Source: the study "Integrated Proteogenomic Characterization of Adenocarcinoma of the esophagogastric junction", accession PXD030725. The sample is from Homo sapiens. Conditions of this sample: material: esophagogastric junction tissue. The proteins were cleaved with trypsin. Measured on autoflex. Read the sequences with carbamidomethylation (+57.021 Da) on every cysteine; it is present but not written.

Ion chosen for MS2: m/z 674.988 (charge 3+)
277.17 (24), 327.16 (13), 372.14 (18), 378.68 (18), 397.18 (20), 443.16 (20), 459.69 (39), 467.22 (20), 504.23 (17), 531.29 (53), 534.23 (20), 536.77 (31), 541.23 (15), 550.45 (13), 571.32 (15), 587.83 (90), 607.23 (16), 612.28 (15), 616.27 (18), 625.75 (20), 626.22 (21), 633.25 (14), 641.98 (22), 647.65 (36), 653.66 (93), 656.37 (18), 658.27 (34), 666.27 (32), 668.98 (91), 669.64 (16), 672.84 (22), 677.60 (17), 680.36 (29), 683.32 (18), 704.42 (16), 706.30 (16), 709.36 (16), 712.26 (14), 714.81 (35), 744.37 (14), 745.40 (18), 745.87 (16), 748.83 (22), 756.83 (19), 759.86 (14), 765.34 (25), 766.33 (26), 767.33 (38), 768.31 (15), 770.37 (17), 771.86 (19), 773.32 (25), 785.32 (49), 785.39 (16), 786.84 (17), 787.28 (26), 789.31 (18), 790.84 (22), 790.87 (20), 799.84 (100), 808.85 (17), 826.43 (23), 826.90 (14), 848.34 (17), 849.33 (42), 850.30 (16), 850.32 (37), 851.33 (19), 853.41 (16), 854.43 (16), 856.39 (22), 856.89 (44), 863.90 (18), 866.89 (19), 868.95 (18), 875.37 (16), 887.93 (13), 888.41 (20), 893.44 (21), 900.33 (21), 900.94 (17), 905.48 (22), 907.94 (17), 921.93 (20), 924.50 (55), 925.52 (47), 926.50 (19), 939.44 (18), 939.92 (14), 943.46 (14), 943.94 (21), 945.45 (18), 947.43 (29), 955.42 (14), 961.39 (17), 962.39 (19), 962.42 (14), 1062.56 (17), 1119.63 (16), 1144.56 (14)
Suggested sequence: HSM[Oxidation]AYQDLHSEITSLFK
Match confidence: 99%
Modifications: oxidation on M3 | Monoisotopic mass: 2021.9517 Da | Intensity explained: 37% | Backbone bonds with an ion: 10 of 16 | From protein: Mucin-13 (MUC13, Q9H3R2) | Species: Homo sapiens | Measured neutral mass: 2021.942 Da | Residues the ladder does not order: S2-M3, A4-Y5, Q6-D7, S10-E11, L15-K17
Peaks accounted for:
372.14  b3+
467.22  internal LHSE
531.29  y9++
541.23  b9-H2O++
587.83  y10++
653.66  parent-CH4SO+++
658.27  b11++
668.98  parent-H2O+++
706.30  b12-NH3++
709.36  y12++
714.81  b12++
756.83  b13-NH3++
765.34  b13++
785.32  b7-CH4SO+
799.84  b14-H2O++
808.85  b14++
826.43  y14++
849.33  b7+
856.39  b15-H2O++
856.89  b15-NH3++
924.50  y8+
943.46  y16++
962.39  b8+